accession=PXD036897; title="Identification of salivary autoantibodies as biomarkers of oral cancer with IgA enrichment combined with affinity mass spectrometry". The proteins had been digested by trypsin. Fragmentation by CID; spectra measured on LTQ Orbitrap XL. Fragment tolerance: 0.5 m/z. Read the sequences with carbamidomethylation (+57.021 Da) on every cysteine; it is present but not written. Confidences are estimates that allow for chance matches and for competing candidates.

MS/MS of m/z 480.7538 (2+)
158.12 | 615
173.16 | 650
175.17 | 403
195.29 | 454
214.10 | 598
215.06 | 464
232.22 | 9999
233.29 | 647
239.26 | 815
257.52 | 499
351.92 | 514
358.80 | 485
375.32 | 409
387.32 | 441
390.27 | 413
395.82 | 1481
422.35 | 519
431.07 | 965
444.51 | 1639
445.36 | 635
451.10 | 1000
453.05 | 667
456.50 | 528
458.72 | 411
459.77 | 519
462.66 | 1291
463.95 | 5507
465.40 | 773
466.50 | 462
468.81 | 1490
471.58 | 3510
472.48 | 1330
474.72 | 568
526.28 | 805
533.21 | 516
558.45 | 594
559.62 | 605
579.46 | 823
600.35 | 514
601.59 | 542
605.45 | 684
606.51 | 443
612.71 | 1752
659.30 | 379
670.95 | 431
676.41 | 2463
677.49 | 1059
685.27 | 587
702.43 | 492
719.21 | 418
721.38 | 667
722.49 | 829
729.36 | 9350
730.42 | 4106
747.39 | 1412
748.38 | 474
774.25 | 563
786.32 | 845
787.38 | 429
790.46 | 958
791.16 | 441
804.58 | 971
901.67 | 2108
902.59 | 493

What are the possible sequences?
RKWEEGR
Confidence: 95%

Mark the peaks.
158.12 is y1-NH3, 175.17 is y1, 232.22 is y2, 600.35 is b4, 659.30 is y5-NH3, 676.41 is y5, 677.49 is y5 isotope, 729.36 is b5, 730.42 is b5 isotope, 786.32 is b6, 804.58 is y6

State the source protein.
Glycogenin-2 (GYG2, O15488), residues 474 to 480.

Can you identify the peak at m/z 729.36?
Peak m/z 729.36 -> b5: the first 5 residues (RKWEE), charge 1+.